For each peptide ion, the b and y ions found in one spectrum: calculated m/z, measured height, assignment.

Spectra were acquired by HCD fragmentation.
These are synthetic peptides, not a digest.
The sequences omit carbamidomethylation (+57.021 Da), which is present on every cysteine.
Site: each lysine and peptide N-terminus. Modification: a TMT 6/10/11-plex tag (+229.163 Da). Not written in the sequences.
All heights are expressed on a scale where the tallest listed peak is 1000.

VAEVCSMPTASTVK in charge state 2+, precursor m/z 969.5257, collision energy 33
  [329.239,450] b(1)
  [376.276,670] y(1)
  [400.276,300] b(2)
  [475.344,160] y(2)
  [529.318,730] b(3)
  [576.392,180] y(3)
  [628.387,370] b(4)
  [663.424,220] y(4)
  [734.461,110] y(5)
  [788.417,210] b(5)
  [835.509,50] y(6)
  [875.449,390] b(6)
  [932.561,1000] y(7)
  [1006.490,550] b(7)
  [1063.602,180] y(8)
  [1150.634,170] y(9)
  [1204.590,50] b(9)
  [1275.627,50] b(10)
  [1310.665,200] y(10)
  [1409.733,160] y(11)
  [1538.776,50] y(12)
  [1609.813,60] y(13)

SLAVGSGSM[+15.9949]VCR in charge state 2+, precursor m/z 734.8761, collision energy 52
  [175.119,570] y(1)
  [317.202,1000] b(1)
  [335.150,150] y(2)
  [430.286,740] b(2)
  [434.218,130] y(3)
  [501.323,960] b(3)
  [600.392,260] b(4)
  [657.413,170] b(5)
  [744.445,60] b(6)
  [801.467,80] b(7)
  [888.499,60] b(8)

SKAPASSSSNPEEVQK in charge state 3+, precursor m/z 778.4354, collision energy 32
  [337.734,42] b(2)++
  [373.252,70] b(3)++
  [376.276,211] y(1)
  [457.297,85] b(5)++
  [479.774,352] y(6)++
  [500.813,99] b(6)++
  [504.334,324] y(2)
  [544.329,113] b(7)++
  [587.845,183] b(8)++
  [603.403,268] y(3)
  [631.361,268] b(9)++
  [688.383,1000] b(10)++
  [732.445,239] y(4)
  [736.909,28] b(11)++
  [745.497,56] b(3)
  [746.378,56] y(12)++
  [801.430,211] b(12)++
  [861.488,99] y(5)
  [865.952,268] b(13)++
  [915.486,99] b(14)++
  [958.541,535] y(6)
  [1072.584,99] y(7)
  [1159.616,70] y(8)
  [1174.683,28] b(8)
  [1261.715,42] b(9)
  [1375.758,183] b(10)
  [1588.802,42] y(13)

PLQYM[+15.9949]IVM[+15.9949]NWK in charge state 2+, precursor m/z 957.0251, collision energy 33
  [327.223,30] b(1)
  [376.276,670] y(1)
  [440.307,720] b(2)
  [562.355,460] y(2)
  [568.366,1000] b(3)
  [676.398,340] y(3)
  [731.429,550] b(4)
  [823.433,160] y(4)
  [878.464,250] b(5)
  [922.502,140] y(5)
  [991.548,180] b(6)
  [1035.586,70] y(6)
  [1090.617,130] b(7)
  [1182.621,30] y(7)
  [1473.743,30] y(9)

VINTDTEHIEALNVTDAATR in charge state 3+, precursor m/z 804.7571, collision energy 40
  [175.119,440] y(1)
  [329.239,330] b(1)
  [418.241,620] y(4)
  [442.323,200] b(2)
  [556.366,170] b(3)
  [570.298,380] b(8)++
  [626.840,80] b(9)++
  [634.315,60] y(6)
  [657.413,150] b(4)
  [691.362,170] b(10)++
  [726.880,140] b(11)++
  [772.440,600] b(5)
  [847.427,210] y(8)
  [873.488,290] b(6)
  [960.511,220] y(9)
  [1002.531,1000] b(7)
  [1031.548,250] y(10)
  [1160.591,400] y(11)
  [1273.675,150] y(12)
  [1452.753,70] b(11)

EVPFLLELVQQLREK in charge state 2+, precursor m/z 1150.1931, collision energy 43
  [359.213,1000] b(1)
  [376.276,70] y(1)
  [458.281,290] b(2)
  [505.318,50] y(2)
  [555.334,50] b(3)
  [661.419,20] y(3)
  [702.402,100] b(4)
  [774.503,30] y(4)
  [815.486,60] b(5)
  [902.562,30] y(5)
  [921.556,20] y(13)++
  [928.570,20] b(6)
  [1030.621,40] y(6)
  [1057.613,40] b(7)
  [1129.689,40] y(7)
  [1170.697,20] b(8)
  [1242.773,70] y(8)
  [1371.816,50] y(9)
  [1484.900,90] y(10)
  [1597.984,30] y(11)
  [1745.052,20] y(12)
  [1842.105,120] y(13)
  [1941.173,20] y(14)

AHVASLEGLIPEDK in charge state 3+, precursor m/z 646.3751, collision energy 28
  [304.690,20] b(4)++
  [348.206,50] b(5)++
  [359.203,370] y(4)++
  [376.276,60] y(1)
  [404.748,40] b(6)++
  [415.745,40] y(5)++
  [438.266,10] b(2)
  [469.269,110] b(7)++
  [491.303,60] y(2)
  [497.780,1000] b(8)++
  [537.335,20] b(3)
  [554.322,370] b(9)++
  [608.372,30] b(4)
  [610.864,60] b(10)++
  [620.345,50] y(3)
  [695.404,20] b(5)
  [717.398,860] y(4)
  [808.488,20] b(6)
  [830.482,50] y(5)
  [937.530,10] b(7)
  [994.552,40] b(8)
  [1000.588,10] y(7)
  [1107.636,90] b(9)
  [1220.720,70] b(10)

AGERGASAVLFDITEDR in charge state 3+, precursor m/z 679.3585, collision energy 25
  [175.119,300] y(1)
  [290.146,340] y(2)
  [322.190,80] b(4)++
  [465.254,60] b(8)++
  [487.271,30] b(3)
  [514.788,120] b(9)++
  [520.236,60] y(4)
  [571.330,200] b(10)++
  [633.320,440] y(5)
  [644.864,100] b(11)++
  [702.378,1000] b(12)++
  [748.347,70] y(6)
  [758.920,110] b(13)++
  [775.402,50] y(14)++
  [809.444,70] b(14)++
  [868.434,30] y(16)++
  [873.965,540] b(15)++
  [895.416,170] y(7)
  [931.478,610] b(16)++
  [1008.500,110] y(8)
  [1141.653,20] b(10)
  [1393.696,30] y(13)

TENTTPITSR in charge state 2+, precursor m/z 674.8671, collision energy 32
  [175.119,580] y(1)
  [262.151,100] y(2)
  [331.218,300] b(1)
  [363.199,80] y(3)
  [460.260,400] b(2)
  [573.336,310] y(5)
  [574.303,220] b(3)
  [775.431,170] y(7)
  [776.399,1000] b(5)
  [873.452,30] b(6)
  [889.474,400] y(8)
  [986.536,420] b(7)
  [1018.516,350] y(9)
  [1087.583,140] b(8)
  [1174.615,260] b(9)

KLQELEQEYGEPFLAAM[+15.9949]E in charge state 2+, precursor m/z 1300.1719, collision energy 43
  [148.060,41] y(1)
  [295.096,469] y(2)
  [366.133,133] y(3)
  [437.170,31] y(4)
  [587.428,1000] b(1)
  [700.512,347] b(2)
  [794.375,10] y(7)
  [810.456,143] b(9)++
  [828.571,429] b(3)
  [838.967,214] b(10)++
  [903.488,122] b(11)++
  [957.613,592] b(4)
  [1070.697,265] b(5)
  [1199.740,357] b(6)
  [1327.799,163] b(7)
  [1456.841,102] b(8)
  [1619.905,31] b(9)
  [1676.926,20] b(10)

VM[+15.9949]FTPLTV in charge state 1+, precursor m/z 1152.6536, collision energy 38
  [219.134,90] y(2)
  [329.239,1000] b(1)
  [332.218,20] y(3)
  [429.271,110] y(4)
  [476.274,450] b(2)
  [530.318,30] y(5)
  [623.342,270] b(3)
  [724.390,190] b(4)
  [934.527,20] b(6)